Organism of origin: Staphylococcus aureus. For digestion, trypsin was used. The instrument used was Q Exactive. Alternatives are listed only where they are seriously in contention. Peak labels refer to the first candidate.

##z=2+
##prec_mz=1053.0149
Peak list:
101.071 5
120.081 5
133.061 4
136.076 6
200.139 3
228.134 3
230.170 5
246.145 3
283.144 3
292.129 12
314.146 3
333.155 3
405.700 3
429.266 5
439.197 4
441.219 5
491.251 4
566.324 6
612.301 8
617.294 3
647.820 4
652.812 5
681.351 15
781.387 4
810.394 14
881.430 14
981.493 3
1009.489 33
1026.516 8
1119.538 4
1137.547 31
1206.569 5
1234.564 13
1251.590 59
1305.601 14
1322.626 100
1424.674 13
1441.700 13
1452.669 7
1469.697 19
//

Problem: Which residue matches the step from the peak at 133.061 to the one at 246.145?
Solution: The residue matching the gap of 113.084 is leucine or isoleucine (L/I), residue mass 113.084.

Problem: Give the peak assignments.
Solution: 133.061 = y1 +N, 246.145 = y2 +L, 1424.674 = y12, 429.266 = b2 +(+229.16)-AQ, 566.324 = b3 +H, 681.351 = b4 +D, 810.394 = b5 +E, 881.430 = b6 +A, 1009.489 = b7 +Q, 1137.547 = b8 +Q, 1251.590 = b9 +N, 1322.626 = b10 +A, 1469.697 = b11 +F, 228.134 = y2-H2O, 1119.538 = b8-H2O, 1234.564 = b9-NH3, 617.294 = b9-H2O²⁺, 1305.601 = b10-NH3, 652.812 = b10-H2O²⁺, 1452.669 = b11-NH3, 981.493 = a7, 1441.700 = a11, 292.129 = internal YQ, 314.146 = internal QNA, 333.155 = internal NAF, 439.197 = internal FYQ, 101.071 = imm. Q, 120.081 = imm. F, 136.076 = imm. Y, 230.170 = intact tag

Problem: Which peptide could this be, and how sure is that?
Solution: (+229.16)-AQHDEAQQNAFYQVLN (high)

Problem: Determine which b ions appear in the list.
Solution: b2, b3, b4, b5, b6, b7, b8, b9, b10 and b11.

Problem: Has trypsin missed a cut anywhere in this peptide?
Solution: No, none.

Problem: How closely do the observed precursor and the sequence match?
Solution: Calculated m/z: 1053.0161; error: -1.2 ppm.